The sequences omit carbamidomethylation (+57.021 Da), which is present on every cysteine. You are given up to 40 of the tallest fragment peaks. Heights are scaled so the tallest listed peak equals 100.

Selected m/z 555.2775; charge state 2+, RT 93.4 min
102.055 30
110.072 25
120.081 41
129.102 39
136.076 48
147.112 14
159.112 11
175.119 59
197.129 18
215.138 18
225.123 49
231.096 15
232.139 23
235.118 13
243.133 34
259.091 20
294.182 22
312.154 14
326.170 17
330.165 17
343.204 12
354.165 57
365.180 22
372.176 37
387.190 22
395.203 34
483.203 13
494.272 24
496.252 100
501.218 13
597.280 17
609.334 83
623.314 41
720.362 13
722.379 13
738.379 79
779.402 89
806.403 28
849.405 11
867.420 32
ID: [Formyl]-LTEEITYGR
Confidence in the match: 90%
Modifications: formylation on the N-terminus
Elemental formula: C48H76N12O18
Mass error: +0.4 ppm
Intensity explained: 61%
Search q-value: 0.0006
Order taken from the database: L1-T2
Ion assignments:
102.055: imm(E)
136.076: imm(Y)
175.119: y1
215.138: a2
225.123: b2-H2O
231.096: int. TE
232.139: y2
243.133: b2
259.091: int. EE
354.165: b3-H2O
372.176: b3
395.203: y3
483.203: b4-H2O
496.252: y4
501.218: b4
609.334: y5
720.362: y6-H2O
738.379: y6
849.405: y7-H2O
867.420: y7

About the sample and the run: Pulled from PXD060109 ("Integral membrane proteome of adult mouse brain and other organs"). Sample source (organism): Mus musculus. Sample details: genotype: wild type; material: kidney; extract: integral membrane fraction (carbonate-extracted); time: adult. Protein cleavage by trypsin.